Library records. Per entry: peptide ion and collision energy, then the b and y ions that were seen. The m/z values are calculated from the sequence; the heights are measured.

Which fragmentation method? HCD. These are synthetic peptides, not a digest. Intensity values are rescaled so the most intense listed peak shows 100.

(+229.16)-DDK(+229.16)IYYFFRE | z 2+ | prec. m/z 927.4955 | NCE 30
BEGIN PEAKS
304.16  4 [y2]
345.20  23 [b1]
451.23  5 [y3]
460.22  30 [b2]
547.32  8 [b5²⁺]
598.30  6 [y4]
628.85  12 [b6²⁺]
697.89  100 [y8²⁺]
702.38  17 [b7²⁺]
755.40  89 [y9²⁺]
761.36  5 [y5]
775.92  12 [b8²⁺]
817.48  6 [b3]
853.97  44 [b9²⁺]
924.43  8 [y6]
930.57  6 [b4]
1037.51  6 [y7]
1093.63  6 [b5]
1256.69  4 [b6]
1394.77  14 [y8]
1403.76  3 [b7]
1509.79  6 [y9]
END PEAKS

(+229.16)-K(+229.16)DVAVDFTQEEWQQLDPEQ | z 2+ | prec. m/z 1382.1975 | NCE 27
BEGIN PEAKS
373.17  20 [y3]
488.20  6 [y4]
587.43  2 [b1]
601.28  1 [y5]
702.46  5 [b2]
729.34  4 [y6]
796.44  2 [b10²⁺]
801.52  3 [b3]
857.40  3 [y7]
860.96  5 [b11²⁺]
872.56  3 [b4]
954.00  5 [b12²⁺]
971.63  5 [b5]
1018.03  10 [b13²⁺]
1043.48  2 [y8]
1082.06  20 [b14²⁺]
1086.66  8 [b6]
1138.60  18 [b15²⁺]
1196.12  100 [b16²⁺]
1233.72  2 [b7]
1309.16  9 [b18²⁺]
1334.77  2 [b8]
1462.83  1 [b9]
1591.87  2 [b10]
1720.92  2 [b11]
END PEAKS

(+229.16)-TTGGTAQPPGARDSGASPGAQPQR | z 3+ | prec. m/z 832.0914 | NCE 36
BEGIN PEAKS
175.12  33 [y1]
331.22  33 [b1]
400.23  17 [y3]
647.36  17 [b5]
718.39  33 [b6]
720.38  33 [b13²⁺]
753.40  17 [y7]
824.91  50 [y17²⁺]
846.45  100 [b7]
871.44  33 [b17²⁺]
983.99  33 [b20²⁺]
1032.00  33 [y22²⁺]
1048.02  50 [b21²⁺]
1055.52  50 [y11]
1082.53  50 [y23²⁺]
1160.58  33 [b23²⁺]
1168.62  33 [b11]
1170.55  100 [y12]
END PEAKS

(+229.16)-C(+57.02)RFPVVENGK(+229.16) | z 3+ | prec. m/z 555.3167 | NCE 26
BEGIN PEAKS
273.65  31 [b2²⁺]
347.19  28 [b3²⁺]
376.28  16 [y1]
433.30  43 [y2]
445.25  39 [b5²⁺]
486.29  9 [y7²⁺]
494.78  51 [b6²⁺]
546.30  29 [b2]
547.34  91 [y3]
559.30  100 [b7²⁺]
616.33  40 [b8²⁺]
676.38  74 [y4]
775.45  36 [y5]
889.49  8 [b5]
988.56  10 [b6]
1118.64  11 [y8]
END PEAKS

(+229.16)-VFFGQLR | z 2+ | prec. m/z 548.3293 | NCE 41
BEGIN PEAKS
175.12  100 [y1]
288.20  11 [y2]
329.24  64 [b1]
416.26  3 [y3]
473.28  13 [y4]
476.31  74 [b2]
620.35  14 [y5]
623.38  33 [b3]
680.40  41 [b4]
767.42  31 [y6]
808.46  25 [b5]
END PEAKS

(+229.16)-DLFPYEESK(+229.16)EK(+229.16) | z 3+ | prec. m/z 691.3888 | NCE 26
BEGIN PEAKS
345.20  26 [b1]
376.28  21 [y1]
458.28  22 [b2]
475.31  39 [y4²⁺]
505.32  8 [y2]
539.83  29 [y5²⁺]
604.35  10 [y6²⁺]
605.35  52 [b3]
734.41  100 [y8²⁺]
784.42  11 [b9²⁺]
807.94  41 [y9²⁺]
848.95  28 [b10²⁺]
864.48  27 [y10²⁺]
994.51  14 [b6]
1123.55  14 [b7]
END PEAKS

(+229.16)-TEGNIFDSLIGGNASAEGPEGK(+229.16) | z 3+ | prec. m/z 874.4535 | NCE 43
BEGIN PEAKS
330.20  6 [y4²⁺]
331.22  10 [b1]
358.71  4 [y5²⁺]
376.28  21 [y1]
433.30  65 [y2]
460.26  17 [b2]
517.28  11 [b3]
562.34  16 [y3]
631.32  100 [b4]
659.39  42 [y4]
716.41  94 [y5]
744.41  89 [b5]
845.46  19 [y6]
891.48  19 [b6]
916.49  11 [y7]
1003.53  12 [y8]
1006.50  46 [b7]
1074.56  4 [y9]
1093.54  33 [b8]
1188.61  8 [y10]
1206.62  14 [b9]
1245.63  2 [y11]
1302.65  4 [y12]
1319.70  3 [b10]
END PEAKS

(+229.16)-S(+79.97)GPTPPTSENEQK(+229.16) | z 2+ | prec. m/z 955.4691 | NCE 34
BEGIN PEAKS
376.28  37 [y1]
397.17  49 [b1]
454.19  11 [b2]
504.33  33 [y2]
551.24  1 [b3]
581.30  1 [y8²⁺]
629.83  57 [y9²⁺]
633.38  13 [y3]
652.29  12 [b4]
747.42  24 [y4]
749.34  1 [b5]
757.39  3 [y12²⁺]
876.46  12 [y5]
947.44  5 [b7]
963.49  19 [y6]
1064.54  6 [y7]
1161.59  23 [y8]
1258.65  100 [y9]
1359.70  4 [y10]
1406.60  1 [b11]
1456.75  8 [y11]
1513.77  17 [y12]
1534.66  1 [b12]
END PEAKS

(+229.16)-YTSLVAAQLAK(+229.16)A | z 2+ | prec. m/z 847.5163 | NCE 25
BEGIN PEAKS
393.23  31 [b1]
447.31  27 [y2]
494.28  20 [b2]
518.35  36 [y3]
581.31  13 [b3]
631.43  22 [y4]
694.40  32 [b4]
759.49  21 [y5]
793.47  52 [b5]
802.99  100 [b11²⁺]
830.53  33 [y6]
864.50  24 [b6]
901.57  54 [y7]
935.54  20 [b7]
1000.64  25 [y8]
1063.60  17 [b8]
1113.72  6 [y9]
1176.68  13 [b9]
1200.75  10 [y10]
1247.72  14 [b10]
1301.80  16 [y11]
END PEAKS

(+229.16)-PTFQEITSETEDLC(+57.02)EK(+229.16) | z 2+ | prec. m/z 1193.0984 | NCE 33
BEGIN PEAKS
376.28  78 [y1]
428.27  43 [b2]
505.32  36 [y2]
575.34  41 [b3]
665.35  47 [y3]
703.40  59 [b4]
778.43  100 [y4]
832.44  72 [b5]
893.46  31 [y5]
945.52  56 [b6]
1022.50  10 [y6]
1046.57  34 [b7]
1123.55  23 [y7]
1133.60  11 [b8]
1262.65  12 [b9]
1339.62  18 [y9]
1440.67  15 [y10]
1492.74  8 [b11]
1553.76  9 [y11]
1607.76  10 [b12]
END PEAKS

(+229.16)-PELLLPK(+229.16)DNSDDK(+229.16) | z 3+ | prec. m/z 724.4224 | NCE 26
BEGIN PEAKS
376.28  71 [y1]
456.27  29 [b2]
491.30  57 [y2]
569.35  14 [b3]
625.42  14 [b7²⁺]
682.43  29 [b4]
682.93  100 [b8²⁺]
688.87  86 [y8²⁺]
745.42  29 [y9²⁺]
795.52  43 [b5]
801.96  29 [y10²⁺]
807.40  57 [y5]
840.98  86 [b11²⁺]
858.50  29 [y11²⁺]
898.50  71 [b12²⁺]
END PEAKS

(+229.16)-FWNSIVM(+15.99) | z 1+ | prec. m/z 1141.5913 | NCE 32
BEGIN PEAKS
166.05  3 [y1]
265.12  4 [y2]
377.24  44 [b1]
563.32  34 [b2]
677.36  53 [b3]
764.39  100 [b4]
765.36  4 [y6]
877.48  96 [b5]
976.55  66 [b6]
END PEAKS

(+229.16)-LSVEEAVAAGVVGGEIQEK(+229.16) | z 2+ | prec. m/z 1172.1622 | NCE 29
BEGIN PEAKS
343.25  30 [b1]
376.28  45 [y1]
430.29  10 [b2]
505.32  20 [y2]
529.35  20 [b3]
633.38  25 [y3]
658.40  25 [b4]
746.46  20 [y4]
787.44  45 [b5]
858.48  65 [b6]
875.50  5 [y5]
932.53  15 [y6]
957.55  100 [b7]
989.55  65 [y7]
1028.58  70 [b8]
1088.61  55 [y8]
1099.62  65 [b9]
1156.64  20 [b10]
1187.68  15 [y9]
1244.70  75 [y10]
1255.71  40 [b11]
1315.74  65 [y11]
1354.78  35 [b12]
1386.78  85 [y12]
1411.80  10 [b13]
1485.85  25 [y13]
1556.88  20 [y14]
1597.86  10 [b15]
1685.93  15 [y15]
1710.95  5 [b16]
1814.97  15 [y16]
1968.05  5 [b18]
END PEAKS